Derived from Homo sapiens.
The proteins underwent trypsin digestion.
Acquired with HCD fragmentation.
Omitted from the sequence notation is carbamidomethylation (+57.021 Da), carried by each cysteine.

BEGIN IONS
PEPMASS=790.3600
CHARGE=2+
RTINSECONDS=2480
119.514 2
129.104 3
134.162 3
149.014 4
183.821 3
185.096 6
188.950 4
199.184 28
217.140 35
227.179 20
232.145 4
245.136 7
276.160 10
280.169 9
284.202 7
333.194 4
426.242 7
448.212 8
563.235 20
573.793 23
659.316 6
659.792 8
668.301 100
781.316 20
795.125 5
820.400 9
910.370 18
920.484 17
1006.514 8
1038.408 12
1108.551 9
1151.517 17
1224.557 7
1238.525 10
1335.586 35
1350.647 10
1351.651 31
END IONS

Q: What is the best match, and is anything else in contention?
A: MLPSLQESMDGDEK
Assignment confidence: 0.99

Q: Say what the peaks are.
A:
- y1-H2O, 129.10
- internal-PS, 185.10
- a2, 217.14
- b2, 245.14
- y2, 276.16
- internal-PSLQ, 426.24
- y4, 448.21
- y5, 563.24
- y12-NH3(2+), 659.79
- y12(2+), 668.30
- y7, 781.32
- y8, 910.37
- y9, 1038.41
- y10, 1151.52
- y11, 1238.53
- y12, 1335.59

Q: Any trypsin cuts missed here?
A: No site was missed.